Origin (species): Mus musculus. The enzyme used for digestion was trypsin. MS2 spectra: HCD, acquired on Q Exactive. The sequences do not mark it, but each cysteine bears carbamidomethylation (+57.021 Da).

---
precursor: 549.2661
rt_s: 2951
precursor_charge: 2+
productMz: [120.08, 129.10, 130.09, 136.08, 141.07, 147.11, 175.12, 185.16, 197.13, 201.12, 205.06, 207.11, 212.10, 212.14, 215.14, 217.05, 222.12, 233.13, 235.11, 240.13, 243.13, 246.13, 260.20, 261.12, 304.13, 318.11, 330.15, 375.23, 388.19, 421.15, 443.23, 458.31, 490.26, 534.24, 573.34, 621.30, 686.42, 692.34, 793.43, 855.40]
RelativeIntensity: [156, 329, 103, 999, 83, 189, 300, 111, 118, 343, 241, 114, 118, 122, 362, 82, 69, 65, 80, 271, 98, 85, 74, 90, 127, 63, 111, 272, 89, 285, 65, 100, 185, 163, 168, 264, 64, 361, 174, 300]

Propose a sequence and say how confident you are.
ELYAMDISR
Posterior probability: 0.99

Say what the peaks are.
136.08: immonium Y | 175.12: y1+ | 201.12: internal-IS | 207.11: internal-YA-CO | 215.14: a2+ | 235.11: internal-YA | 243.13: b2+ | 318.11: internal-AMD | 375.23: y3+ | 388.19: b3-H2O+ | 490.26: y4+ | 621.30: y5+ | 692.34: y6+ | 855.40: y7+

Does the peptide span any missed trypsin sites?
Count: 0.